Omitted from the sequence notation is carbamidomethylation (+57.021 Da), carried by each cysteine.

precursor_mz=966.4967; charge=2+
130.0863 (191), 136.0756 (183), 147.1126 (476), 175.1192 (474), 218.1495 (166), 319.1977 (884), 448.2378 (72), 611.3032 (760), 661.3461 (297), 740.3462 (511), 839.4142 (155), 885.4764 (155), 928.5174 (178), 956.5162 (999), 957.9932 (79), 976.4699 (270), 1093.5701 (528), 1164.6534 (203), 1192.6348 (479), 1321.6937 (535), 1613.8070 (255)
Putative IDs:
  ERGITINTAHVEYETAK (high, 99%)
Precursor error: +2.1 ppm
Share of listed intensity explained: 90%
Bond coverage: 9 of 16
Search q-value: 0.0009
Order taken from the database: E1-T8
Assignments: 147.1126 y1, 218.1495 y2, 319.1977 y3, 448.2378 y4, 611.3032 y5, 740.3462 y6, 839.4142 y7, 976.4699 y8, 885.4764 b8, 956.5162 b9, 1093.5701 b10, 1192.6348 b11, 1321.6937 b12, 661.3461 b12 2+, 130.0863 y1-NH3, 928.5174 a9, 1164.6534 a11, 136.0756 imm. Y

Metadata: Proteolytic enzyme: trypsin. Which instrument? Q Exactive.